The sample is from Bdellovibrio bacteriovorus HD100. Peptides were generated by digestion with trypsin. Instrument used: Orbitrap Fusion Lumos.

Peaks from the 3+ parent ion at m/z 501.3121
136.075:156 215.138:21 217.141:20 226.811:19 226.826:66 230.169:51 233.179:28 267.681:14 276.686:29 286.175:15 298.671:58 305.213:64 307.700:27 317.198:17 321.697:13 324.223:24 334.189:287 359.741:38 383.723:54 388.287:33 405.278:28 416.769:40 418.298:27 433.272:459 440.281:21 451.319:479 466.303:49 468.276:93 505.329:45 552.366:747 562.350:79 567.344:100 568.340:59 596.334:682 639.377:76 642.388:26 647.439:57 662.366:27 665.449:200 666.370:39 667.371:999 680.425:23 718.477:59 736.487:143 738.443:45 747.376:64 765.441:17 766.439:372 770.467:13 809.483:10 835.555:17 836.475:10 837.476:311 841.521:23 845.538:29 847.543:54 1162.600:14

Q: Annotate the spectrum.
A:
imm(Y)	136.075
internal-LT	215.138
y2-H2O++	267.681
y2++	276.686
internal-ALT	286.175
intact tag	305.213
y3-H2O++	324.223
y4-H2O++	359.741
a1	405.278
b1	433.272
y1	451.319
y2	552.366
a2	568.340
b2	596.334
a3	639.377
y3-H2O	647.439
y3	665.449
b3	667.371
y4-H2O	718.477
y4	736.487
a4	738.443
b4	766.439
a5	809.483
y5	835.555
b5	837.476

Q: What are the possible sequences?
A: (tmtpro)-QYAVALTK(tmtpro) (prob. 0.99)

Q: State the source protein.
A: Uncharacterized protein (Bd0991, Q6MP73), residues 106 to 113.

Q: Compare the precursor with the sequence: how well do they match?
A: -1.1 ppm, based on a calculated m/z of 501.3126.